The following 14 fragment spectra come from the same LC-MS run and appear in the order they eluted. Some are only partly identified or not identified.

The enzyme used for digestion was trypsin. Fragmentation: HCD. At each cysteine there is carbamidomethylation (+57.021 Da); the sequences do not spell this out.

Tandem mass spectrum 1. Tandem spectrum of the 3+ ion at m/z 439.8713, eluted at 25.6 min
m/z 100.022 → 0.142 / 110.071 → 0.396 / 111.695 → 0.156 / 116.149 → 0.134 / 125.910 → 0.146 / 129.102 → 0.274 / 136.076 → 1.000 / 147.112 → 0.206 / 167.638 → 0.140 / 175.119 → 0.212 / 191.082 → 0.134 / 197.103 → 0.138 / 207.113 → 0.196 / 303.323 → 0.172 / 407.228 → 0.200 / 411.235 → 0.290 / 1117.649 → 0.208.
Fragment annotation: none made
Hits: none found
Precursor neutral mass: 1316.592 Da

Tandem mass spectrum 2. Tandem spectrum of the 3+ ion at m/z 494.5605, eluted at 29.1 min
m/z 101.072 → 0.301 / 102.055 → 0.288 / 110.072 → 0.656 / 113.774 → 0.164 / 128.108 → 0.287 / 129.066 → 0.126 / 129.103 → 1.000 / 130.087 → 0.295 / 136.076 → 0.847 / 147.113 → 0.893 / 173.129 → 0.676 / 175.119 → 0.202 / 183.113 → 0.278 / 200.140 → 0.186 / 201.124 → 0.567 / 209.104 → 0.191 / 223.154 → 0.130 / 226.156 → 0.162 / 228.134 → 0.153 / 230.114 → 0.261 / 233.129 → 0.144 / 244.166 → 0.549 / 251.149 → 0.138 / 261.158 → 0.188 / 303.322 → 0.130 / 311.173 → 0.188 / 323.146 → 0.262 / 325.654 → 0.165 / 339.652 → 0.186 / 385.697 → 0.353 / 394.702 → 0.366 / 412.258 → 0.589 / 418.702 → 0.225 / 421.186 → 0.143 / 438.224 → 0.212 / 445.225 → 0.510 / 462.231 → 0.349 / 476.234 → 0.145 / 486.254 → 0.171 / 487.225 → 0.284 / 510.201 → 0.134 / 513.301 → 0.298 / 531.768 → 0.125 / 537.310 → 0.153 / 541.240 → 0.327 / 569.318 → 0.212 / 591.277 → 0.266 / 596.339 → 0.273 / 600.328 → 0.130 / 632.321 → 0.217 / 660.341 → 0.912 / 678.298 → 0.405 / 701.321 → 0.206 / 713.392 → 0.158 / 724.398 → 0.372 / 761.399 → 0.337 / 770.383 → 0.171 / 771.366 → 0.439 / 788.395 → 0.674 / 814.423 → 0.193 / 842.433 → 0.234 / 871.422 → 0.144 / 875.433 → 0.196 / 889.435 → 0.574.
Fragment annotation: none made
Hits: no peptide assigned
Precursor neutral mass: 1480.660 Da

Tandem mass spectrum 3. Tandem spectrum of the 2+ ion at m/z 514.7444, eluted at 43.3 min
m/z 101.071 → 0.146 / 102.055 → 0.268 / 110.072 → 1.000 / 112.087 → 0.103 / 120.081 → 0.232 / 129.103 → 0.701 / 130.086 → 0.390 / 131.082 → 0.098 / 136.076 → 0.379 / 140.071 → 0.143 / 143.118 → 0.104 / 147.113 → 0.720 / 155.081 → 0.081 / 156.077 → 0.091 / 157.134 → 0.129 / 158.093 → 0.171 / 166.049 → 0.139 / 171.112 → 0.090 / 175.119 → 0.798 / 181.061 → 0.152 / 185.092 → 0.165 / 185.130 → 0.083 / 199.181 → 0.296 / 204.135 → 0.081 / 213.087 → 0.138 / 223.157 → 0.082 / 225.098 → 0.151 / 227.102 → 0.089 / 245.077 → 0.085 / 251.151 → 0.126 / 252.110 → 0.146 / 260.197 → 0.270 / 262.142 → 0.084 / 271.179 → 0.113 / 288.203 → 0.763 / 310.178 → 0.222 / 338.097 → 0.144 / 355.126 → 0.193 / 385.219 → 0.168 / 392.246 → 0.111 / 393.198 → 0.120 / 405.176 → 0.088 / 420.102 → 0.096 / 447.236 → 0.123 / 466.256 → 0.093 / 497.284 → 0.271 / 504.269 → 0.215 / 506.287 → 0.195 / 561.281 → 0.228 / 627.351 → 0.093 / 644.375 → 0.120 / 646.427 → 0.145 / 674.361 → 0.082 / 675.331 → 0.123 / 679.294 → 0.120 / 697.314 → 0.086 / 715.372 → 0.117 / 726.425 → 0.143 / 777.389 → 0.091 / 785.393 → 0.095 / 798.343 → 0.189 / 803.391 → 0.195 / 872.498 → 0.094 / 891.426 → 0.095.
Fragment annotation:
147.113 y1 +K
310.178 y2 +Y
447.236 y3 +H
561.281 y4 +N
674.361 y5 +L
355.126 b3 +(-17.03)-QNE
129.103 y1-18
130.086 y1-17
785.393 y6-18
393.198 y6-18^2
338.097 b3-17
101.071 immonium Q
102.055 immonium E
110.072 immonium H
136.076 immonium Y
Hits:
  (-17.03)-QNELNHYK - very likely
Precursor mass error: +1.9 ppm | Cleavages seen: 5 of 7 | Precursor neutral mass: 1027.474 Da

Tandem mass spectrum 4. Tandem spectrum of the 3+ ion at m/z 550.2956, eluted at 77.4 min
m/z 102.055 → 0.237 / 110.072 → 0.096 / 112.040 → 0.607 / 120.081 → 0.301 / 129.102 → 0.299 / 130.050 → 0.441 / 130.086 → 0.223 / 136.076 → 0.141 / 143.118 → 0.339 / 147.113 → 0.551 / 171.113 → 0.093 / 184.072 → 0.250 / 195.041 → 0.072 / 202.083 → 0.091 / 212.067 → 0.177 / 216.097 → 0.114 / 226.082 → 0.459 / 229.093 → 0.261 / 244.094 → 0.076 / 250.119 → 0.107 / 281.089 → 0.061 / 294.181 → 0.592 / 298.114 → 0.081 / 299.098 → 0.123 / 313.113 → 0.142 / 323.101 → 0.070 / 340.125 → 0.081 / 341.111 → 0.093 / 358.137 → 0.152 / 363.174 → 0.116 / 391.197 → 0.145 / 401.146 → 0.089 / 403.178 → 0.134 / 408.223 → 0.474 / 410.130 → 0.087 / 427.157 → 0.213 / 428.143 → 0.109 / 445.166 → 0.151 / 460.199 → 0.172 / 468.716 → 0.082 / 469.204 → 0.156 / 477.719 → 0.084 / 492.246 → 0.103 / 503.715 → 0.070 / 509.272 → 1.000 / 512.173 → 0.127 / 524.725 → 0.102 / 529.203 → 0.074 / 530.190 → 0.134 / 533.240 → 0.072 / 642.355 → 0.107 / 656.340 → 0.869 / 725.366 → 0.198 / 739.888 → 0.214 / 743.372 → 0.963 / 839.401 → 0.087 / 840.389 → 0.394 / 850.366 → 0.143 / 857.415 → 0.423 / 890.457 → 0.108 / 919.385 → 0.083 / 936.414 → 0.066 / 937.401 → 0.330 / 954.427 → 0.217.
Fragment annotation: none made
Hits: no confident match
Precursor neutral mass: 1647.865 Da

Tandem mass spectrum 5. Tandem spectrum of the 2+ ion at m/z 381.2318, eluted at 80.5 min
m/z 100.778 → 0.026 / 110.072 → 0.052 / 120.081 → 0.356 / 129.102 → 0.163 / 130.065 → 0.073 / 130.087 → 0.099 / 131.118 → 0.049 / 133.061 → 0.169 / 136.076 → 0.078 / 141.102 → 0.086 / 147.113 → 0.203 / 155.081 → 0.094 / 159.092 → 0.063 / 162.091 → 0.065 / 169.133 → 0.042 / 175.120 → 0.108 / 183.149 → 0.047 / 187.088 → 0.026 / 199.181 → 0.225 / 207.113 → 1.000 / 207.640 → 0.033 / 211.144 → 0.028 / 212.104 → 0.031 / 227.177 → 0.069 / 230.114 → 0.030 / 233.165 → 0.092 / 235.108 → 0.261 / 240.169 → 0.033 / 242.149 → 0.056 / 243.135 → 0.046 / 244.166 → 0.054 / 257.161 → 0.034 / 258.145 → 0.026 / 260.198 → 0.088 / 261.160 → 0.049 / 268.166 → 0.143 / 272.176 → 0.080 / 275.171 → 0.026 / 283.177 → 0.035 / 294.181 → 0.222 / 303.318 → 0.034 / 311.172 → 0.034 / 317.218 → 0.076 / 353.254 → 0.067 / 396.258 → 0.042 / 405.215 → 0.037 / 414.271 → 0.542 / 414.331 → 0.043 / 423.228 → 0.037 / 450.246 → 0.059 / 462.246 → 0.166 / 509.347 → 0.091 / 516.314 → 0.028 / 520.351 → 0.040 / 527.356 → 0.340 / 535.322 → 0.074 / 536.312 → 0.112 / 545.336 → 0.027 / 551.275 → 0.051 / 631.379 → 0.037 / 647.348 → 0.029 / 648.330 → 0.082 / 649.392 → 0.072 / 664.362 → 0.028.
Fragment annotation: none made
Hits: unassigned
Precursor neutral mass: 760.449 Da

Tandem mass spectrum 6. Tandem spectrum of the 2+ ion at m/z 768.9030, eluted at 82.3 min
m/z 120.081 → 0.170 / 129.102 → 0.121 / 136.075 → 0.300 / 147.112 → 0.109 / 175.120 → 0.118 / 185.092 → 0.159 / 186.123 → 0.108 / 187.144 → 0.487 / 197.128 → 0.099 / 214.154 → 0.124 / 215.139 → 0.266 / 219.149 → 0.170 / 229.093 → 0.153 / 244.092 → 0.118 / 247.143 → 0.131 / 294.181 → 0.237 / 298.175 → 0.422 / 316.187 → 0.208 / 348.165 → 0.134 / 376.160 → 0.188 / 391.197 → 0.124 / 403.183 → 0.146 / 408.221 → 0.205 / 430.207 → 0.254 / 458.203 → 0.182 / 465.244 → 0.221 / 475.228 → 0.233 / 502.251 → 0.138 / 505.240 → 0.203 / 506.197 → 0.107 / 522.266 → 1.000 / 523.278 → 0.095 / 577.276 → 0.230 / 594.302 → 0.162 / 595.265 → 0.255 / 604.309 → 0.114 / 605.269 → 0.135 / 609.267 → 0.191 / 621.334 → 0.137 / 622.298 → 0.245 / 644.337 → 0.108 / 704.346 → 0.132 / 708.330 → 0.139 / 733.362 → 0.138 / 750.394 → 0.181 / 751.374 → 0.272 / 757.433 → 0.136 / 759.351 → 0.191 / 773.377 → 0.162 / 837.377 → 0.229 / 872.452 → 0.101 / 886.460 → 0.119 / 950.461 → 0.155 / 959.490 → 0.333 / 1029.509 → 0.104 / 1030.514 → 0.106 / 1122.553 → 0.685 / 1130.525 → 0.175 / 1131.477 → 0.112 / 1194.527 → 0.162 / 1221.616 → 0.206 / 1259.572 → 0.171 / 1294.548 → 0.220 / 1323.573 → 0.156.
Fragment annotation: none made
Hits: unassigned
Precursor neutral mass: 1535.791 Da

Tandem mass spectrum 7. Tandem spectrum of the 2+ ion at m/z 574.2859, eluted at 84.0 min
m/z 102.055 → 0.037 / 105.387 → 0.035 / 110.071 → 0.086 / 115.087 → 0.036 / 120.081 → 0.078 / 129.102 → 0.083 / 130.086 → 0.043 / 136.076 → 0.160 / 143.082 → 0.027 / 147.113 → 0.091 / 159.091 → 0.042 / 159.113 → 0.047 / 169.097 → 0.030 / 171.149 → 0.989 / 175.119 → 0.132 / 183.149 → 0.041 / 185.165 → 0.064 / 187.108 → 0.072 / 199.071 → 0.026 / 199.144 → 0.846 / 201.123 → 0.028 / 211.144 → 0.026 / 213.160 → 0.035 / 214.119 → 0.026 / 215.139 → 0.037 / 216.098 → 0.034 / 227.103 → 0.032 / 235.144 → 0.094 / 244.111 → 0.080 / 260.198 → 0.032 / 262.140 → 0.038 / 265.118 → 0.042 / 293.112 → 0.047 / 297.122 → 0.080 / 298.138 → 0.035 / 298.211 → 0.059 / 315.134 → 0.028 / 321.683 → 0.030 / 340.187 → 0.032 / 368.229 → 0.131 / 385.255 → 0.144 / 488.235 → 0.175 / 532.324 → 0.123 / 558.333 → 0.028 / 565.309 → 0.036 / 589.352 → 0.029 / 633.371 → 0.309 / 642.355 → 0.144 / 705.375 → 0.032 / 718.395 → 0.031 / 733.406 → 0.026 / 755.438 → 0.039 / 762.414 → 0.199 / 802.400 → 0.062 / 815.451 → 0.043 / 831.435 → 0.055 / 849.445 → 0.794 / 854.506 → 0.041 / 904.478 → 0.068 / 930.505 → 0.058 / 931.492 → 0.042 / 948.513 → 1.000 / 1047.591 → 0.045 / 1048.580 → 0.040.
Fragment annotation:
147.113 y1 +K
260.198 y2 +L
589.352 y5 +ESL
718.395 y6 +E
904.478 y7 +W
129.102 y1-18
130.086 y1-17
216.098 a2
102.055 immonium E
159.091 immonium W
Hits:
  NEWEESLLK - likely
Precursor neutral mass: 1146.557 Da

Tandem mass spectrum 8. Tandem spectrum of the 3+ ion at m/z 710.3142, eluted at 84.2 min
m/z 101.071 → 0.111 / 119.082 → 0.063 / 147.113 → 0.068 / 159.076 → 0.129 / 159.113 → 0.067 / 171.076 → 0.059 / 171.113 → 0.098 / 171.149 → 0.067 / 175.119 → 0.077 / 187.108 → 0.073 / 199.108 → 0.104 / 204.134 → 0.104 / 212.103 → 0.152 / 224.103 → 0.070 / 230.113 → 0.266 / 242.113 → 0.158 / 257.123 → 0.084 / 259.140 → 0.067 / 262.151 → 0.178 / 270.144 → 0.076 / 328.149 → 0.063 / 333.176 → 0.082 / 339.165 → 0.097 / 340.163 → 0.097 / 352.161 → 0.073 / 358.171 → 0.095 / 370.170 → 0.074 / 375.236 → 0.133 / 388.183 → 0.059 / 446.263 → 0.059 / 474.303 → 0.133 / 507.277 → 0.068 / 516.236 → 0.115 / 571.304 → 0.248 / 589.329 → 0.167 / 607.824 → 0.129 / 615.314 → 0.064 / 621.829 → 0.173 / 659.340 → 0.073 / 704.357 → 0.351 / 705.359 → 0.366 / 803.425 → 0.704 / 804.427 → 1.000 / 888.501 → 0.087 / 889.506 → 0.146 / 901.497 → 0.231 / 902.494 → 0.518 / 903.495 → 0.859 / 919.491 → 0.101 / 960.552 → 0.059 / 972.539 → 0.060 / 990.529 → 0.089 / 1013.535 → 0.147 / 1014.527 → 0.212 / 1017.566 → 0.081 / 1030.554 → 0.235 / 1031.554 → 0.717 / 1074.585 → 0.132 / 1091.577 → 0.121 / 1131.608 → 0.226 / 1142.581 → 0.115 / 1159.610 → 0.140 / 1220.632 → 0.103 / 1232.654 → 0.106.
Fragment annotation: none made
Hits: unidentified
Precursor neutral mass: 2127.921 Da
Several fragments fit a peptide of similar m/z: ASTQQVVDDVLSR, 2+, precursor 709.37. Ions: b2 159.076, y1 175.119, y2 262.151, y3 375.236, b4 388.183, y4 474.303, y5 589.329, b6 615.314, y6 704.357, y7 803.425, y8 902.494, y9 1030.554

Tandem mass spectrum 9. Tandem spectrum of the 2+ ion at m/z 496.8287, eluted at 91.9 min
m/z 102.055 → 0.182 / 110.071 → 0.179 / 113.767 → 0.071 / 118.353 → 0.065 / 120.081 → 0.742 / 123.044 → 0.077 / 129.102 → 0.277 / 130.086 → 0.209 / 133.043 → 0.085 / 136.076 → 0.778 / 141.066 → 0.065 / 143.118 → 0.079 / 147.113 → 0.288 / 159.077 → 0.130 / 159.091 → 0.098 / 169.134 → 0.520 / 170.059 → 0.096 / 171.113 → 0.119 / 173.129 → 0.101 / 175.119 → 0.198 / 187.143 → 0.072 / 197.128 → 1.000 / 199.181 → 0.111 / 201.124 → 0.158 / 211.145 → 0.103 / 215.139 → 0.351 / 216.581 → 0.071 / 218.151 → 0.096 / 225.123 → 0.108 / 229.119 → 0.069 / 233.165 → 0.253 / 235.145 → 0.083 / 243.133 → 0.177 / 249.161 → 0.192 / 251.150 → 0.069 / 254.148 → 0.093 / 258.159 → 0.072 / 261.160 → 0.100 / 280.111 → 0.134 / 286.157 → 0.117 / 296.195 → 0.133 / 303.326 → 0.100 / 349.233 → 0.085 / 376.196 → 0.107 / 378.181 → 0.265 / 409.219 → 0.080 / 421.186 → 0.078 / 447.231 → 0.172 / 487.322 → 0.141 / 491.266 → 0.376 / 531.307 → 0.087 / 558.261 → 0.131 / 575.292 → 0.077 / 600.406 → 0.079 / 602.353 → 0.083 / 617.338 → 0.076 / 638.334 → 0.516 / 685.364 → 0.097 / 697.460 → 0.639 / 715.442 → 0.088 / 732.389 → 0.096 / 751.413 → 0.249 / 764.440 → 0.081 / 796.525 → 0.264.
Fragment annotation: none made
Hits: no reliable match
Precursor neutral mass: 991.643 Da

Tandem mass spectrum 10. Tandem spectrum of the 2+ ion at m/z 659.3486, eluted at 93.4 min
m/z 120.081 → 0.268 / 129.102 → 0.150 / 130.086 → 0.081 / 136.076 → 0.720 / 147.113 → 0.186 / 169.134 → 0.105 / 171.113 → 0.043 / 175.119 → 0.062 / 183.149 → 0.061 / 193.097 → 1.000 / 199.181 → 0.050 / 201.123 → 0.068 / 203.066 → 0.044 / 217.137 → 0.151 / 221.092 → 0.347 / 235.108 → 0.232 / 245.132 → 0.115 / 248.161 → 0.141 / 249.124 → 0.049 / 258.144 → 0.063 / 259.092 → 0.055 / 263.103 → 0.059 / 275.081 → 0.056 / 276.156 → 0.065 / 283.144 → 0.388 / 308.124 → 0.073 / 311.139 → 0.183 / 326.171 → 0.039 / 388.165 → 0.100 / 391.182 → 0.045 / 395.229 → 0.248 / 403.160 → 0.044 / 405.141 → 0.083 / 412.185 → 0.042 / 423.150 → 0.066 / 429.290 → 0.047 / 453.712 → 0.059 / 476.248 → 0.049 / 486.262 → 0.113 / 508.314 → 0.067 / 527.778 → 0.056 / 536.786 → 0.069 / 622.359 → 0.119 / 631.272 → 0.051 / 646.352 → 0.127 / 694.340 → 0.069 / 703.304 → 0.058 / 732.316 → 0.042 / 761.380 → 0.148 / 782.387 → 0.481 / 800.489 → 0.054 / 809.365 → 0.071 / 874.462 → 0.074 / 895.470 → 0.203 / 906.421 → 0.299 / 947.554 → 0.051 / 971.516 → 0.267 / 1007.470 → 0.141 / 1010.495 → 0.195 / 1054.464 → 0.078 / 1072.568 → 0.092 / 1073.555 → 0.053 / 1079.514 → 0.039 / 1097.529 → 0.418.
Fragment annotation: none made
Hits: unknown
Precursor neutral mass: 1316.683 Da
Several fragments fit a peptide of similar m/z: GYSDICNIFTK, 2+, precursor 659.31. Ions: y1 147.113, b2 221.092, y2 248.161, b3 308.124, y3 395.229, b4 423.150, y4 508.314, y5 622.359, y6 782.387, y7 895.470, y8 1010.495, y9 1097.529

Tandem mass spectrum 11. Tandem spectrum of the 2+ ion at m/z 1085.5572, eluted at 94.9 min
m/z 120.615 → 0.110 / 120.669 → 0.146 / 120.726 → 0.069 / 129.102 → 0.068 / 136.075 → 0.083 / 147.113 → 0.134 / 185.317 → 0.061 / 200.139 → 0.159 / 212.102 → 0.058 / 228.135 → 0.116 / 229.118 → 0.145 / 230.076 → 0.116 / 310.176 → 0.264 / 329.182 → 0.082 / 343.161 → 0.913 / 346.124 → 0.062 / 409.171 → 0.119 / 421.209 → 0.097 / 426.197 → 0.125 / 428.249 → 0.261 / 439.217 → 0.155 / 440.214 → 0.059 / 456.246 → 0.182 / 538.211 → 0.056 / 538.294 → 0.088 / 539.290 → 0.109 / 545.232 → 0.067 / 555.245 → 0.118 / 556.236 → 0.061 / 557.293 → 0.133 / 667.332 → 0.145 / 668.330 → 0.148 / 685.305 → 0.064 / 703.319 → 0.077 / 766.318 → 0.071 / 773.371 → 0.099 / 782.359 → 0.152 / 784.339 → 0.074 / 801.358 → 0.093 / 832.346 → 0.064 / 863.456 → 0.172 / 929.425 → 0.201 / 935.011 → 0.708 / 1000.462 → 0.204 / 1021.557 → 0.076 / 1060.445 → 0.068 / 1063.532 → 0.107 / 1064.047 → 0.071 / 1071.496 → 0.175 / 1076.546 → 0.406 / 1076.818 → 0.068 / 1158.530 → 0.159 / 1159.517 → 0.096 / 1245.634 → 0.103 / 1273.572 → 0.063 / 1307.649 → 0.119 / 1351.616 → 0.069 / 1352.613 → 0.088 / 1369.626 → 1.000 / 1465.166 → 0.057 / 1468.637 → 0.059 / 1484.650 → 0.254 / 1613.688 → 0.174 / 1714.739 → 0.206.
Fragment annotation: none made
Hits: no reliable match
Precursor neutral mass: 2169.100 Da

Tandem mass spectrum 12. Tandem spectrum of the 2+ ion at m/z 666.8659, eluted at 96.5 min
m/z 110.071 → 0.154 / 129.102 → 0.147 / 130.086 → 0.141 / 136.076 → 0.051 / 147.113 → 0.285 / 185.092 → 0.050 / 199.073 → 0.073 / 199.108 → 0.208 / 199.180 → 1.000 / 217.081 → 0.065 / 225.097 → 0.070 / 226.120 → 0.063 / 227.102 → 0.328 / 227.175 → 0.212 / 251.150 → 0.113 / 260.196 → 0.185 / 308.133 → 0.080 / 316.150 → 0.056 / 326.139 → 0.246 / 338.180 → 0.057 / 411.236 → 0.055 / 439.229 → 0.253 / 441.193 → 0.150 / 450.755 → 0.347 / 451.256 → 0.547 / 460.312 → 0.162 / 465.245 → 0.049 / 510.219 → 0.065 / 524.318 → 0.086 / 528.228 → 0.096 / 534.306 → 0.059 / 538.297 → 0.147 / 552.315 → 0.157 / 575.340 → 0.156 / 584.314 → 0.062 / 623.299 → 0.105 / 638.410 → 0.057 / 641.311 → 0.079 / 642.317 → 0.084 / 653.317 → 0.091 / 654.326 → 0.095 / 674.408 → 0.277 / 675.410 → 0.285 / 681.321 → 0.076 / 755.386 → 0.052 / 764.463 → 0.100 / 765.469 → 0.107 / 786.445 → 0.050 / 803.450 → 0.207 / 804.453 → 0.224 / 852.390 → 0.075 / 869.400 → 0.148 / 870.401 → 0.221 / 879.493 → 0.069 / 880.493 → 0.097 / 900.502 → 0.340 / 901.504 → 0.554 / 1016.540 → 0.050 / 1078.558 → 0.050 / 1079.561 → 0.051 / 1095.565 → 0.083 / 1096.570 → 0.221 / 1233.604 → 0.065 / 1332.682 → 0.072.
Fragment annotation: none made
Hits: unassigned
Precursor neutral mass: 1331.717 Da
Several fragments fit a peptide of similar m/z: LITSHLVDTDPEVDSIIK, 3+, precursor 665.69. Ions: y1 147.113, b2 227.175, y2 260.196, y4 460.312, b5 552.315, y5 575.340, y6 674.408, b7 764.463, y7 803.450, b8 879.493, y8 900.502, b10 1095.565

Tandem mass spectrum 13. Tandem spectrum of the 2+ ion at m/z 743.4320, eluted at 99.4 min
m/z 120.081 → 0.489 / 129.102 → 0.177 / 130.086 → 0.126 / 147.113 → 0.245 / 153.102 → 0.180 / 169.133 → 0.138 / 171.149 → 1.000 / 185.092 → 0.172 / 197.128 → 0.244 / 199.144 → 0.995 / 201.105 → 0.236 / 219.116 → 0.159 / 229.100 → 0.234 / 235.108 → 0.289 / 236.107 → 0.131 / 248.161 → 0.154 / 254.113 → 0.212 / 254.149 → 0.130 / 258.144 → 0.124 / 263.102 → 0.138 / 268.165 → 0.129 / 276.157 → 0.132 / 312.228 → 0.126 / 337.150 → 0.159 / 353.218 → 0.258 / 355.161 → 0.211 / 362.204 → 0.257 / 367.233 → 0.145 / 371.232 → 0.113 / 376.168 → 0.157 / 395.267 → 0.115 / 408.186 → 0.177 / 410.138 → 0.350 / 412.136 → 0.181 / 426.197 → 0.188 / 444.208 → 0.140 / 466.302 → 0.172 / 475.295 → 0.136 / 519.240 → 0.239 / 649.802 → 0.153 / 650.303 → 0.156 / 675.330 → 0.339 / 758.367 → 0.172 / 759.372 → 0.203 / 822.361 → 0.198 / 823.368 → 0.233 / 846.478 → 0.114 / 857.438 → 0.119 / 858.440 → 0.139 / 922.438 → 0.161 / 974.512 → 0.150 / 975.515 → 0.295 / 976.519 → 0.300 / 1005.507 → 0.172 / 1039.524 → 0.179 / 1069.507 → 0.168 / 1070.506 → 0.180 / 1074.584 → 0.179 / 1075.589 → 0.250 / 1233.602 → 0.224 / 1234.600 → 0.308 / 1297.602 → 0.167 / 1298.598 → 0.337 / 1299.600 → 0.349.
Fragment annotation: none made
Hits: none found
Precursor neutral mass: 1484.849 Da

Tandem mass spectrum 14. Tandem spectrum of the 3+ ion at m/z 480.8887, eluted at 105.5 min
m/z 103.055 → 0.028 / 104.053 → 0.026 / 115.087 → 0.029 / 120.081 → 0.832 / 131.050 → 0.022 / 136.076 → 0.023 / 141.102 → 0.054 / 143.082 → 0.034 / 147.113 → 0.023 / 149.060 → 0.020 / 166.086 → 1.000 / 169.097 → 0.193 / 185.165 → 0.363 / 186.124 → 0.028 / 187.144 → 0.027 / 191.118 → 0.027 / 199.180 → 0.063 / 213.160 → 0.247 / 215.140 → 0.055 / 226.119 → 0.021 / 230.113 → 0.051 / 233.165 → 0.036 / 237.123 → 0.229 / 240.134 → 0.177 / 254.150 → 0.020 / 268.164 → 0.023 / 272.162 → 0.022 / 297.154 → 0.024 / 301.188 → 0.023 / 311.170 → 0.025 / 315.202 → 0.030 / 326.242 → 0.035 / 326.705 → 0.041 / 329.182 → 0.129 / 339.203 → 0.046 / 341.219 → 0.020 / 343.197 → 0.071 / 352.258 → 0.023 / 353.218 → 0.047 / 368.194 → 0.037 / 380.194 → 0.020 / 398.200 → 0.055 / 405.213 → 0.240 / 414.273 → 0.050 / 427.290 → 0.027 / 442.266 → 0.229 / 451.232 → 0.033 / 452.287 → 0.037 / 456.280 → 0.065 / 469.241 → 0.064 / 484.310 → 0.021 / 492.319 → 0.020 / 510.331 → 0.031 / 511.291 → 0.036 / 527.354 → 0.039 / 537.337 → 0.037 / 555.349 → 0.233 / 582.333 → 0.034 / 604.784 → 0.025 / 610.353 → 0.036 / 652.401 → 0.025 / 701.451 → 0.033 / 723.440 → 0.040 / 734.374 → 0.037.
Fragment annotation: none made
Hits: no peptide assigned
Precursor neutral mass: 1439.644 Da